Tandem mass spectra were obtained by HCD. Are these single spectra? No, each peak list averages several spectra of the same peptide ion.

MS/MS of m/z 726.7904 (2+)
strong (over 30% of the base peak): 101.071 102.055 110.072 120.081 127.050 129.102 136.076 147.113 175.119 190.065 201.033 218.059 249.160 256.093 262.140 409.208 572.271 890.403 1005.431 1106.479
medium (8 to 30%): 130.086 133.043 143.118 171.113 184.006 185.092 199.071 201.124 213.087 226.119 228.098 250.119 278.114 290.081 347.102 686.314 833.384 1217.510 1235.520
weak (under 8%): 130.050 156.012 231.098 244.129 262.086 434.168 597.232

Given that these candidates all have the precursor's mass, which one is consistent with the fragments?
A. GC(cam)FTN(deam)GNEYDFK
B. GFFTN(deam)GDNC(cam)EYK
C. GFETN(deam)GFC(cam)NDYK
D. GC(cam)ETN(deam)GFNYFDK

D fits best. How many b and y ions does each candidate match? 5 for A, 1 for B, 1 for C and 12 for D.

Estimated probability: 0.99
Marked peaks: 102.055 [Imm-E]; 120.081 [Imm-F]; 129.102 [y1-H2O]; 130.086 [y1-NH3]; 133.043 [Imm-C(cam)]; 136.076 [Imm-Y]; 147.113 [y1]; 190.065 [a2]; 213.087 [ET-H2O internal]; 218.059 [b2]; 231.098 [ET internal]; 244.129 [y2-H2O]; 250.119 [NY-CO internal]; 262.086 [C(cam)E-CO internal]; 262.140 [y2]; 278.114 [NY internal]; 290.081 [C(cam)E internal]; 347.102 [b3]; 409.208 [y3]; 434.168 [N(deam)GFN internal]; 572.271 [y4]; 686.314 [y5]; 833.384 [y6]; 890.403 [y7]; 1005.431 [y8]; 1106.479 [y9]; 1217.510 [y10-H2O]; 1235.520 [y10]